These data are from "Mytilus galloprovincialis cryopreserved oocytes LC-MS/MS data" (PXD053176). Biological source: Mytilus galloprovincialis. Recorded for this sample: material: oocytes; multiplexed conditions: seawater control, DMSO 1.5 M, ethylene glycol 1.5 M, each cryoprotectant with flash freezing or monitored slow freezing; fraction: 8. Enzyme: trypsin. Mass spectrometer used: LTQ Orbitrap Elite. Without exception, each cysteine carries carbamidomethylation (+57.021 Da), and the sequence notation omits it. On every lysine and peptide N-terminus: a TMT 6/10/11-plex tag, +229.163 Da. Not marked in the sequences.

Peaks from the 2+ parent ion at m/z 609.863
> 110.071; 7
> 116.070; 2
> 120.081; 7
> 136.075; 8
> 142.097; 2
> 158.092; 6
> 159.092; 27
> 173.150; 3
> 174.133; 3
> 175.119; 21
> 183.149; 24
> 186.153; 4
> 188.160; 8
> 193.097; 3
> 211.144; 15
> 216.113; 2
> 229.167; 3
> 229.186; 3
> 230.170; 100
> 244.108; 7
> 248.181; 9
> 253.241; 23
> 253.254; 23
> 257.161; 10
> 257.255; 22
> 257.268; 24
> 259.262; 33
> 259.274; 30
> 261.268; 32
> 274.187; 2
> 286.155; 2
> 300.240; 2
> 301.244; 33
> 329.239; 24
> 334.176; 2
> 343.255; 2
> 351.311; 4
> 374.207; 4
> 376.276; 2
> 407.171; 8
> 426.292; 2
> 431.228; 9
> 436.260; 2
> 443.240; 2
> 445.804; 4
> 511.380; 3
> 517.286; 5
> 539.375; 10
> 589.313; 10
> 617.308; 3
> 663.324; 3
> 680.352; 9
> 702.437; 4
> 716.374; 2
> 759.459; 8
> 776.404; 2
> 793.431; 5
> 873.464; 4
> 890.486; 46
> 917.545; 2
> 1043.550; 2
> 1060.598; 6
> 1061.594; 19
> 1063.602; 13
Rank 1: VPIYGWVR - very high, 99%
PTMs: only the fixed ones; Elemental formula: C57[13C]4H92N13[15N]O12; Intensity explained: 50%; Backbone bonds with an ion: 7 of 7; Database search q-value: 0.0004; Observed mass: 1217.711 Da; Order not fixed by the main ion series: none
Annotation: 230.170 (tag ion); 890.486 (y7); 301.244 (a1); 159.092 (immonium W); 329.239 (b1); 175.119 (y1); 257.161 (y2-NH3); 539.375 (b3); 680.352 (y5); 431.228 (internal-PIYG); 759.459 (b5); 407.171 (internal-YGW); 136.075 (immonium Y); 158.092 (y1-NH3); 517.286 (y4); 793.431 (y6); 374.207 (internal-PIY); 702.437 (b4); 873.464 (y7-NH3); 617.308 (internal-PIYGW); 511.380 (a3); 663.324 (y5-NH3); 443.240 (y3-NH3); 274.187 (y2); 334.176 (internal-IYG); 716.374 (internal-PIYGWV); 776.404 (y6-NH3); 426.292 (b2)